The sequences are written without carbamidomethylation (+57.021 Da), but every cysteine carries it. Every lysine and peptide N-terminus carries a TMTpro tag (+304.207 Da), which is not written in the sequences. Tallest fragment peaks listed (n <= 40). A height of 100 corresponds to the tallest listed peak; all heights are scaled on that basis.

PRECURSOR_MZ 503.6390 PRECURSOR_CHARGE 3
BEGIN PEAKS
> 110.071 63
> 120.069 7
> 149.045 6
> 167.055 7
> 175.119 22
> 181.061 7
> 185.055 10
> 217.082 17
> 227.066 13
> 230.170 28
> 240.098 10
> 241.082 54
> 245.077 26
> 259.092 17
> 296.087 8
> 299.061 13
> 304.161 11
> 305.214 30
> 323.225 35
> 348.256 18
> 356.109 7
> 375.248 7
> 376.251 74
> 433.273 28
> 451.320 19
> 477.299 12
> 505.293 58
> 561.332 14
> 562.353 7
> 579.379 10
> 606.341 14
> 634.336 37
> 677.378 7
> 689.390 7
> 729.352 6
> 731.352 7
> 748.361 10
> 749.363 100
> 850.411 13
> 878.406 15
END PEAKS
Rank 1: QQQQLQK
Assignment confidence: 0.80
Next best: QQQQIQK 0.10
These differ only by I and L, which have the same mass.
Observed mass: 1507.895 Da
Identified fragments for the first candidate:
BEGIN PEAKS
> 110.071 63 = ?
> 120.069 7 = ?
> 149.045 6 = ?
> 167.055 7 = ?
> 175.119 22 = ?
> 181.061 7 = ?
> 185.055 10 = ?
> 217.082 17 = ?
> 227.066 13 = ?
> 230.170 28 = ?
> 240.098 10 = ?
> 241.082 54 = ?
> 245.077 26 = ?
> 259.092 17 = ?
> 296.087 8 = ?
> 299.061 13 = ?
> 304.161 11 = ?
> 305.214 30 = whole tag
> 323.225 35 = ?
> 348.256 18 = ?
> 356.109 7 = ?
> 375.248 7 = ?
> 376.251 74 = ?
> 433.273 28 = b1
> 451.320 19 = y1
> 477.299 12 = ?
> 505.293 58 = ?
> 561.332 14 = b2
> 562.353 7 = y2-NH3
> 579.379 10 = y2
> 606.341 14 = ?
> 634.336 37 = ?
> 677.378 7 = ?
> 689.390 7 = b3
> 729.352 6 = ?
> 731.352 7 = ?
> 748.361 10 = ?
> 749.363 100 = ?
> 850.411 13 = ?
> 878.406 15 = ?
END PEAKS

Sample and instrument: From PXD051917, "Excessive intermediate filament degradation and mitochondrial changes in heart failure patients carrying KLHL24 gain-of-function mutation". Organism of origin: Homo sapiens. Enzyme: trypsin. The measurements used Orbitrap Exploris 480 as the mass spectrometer and HCD for fragmentation.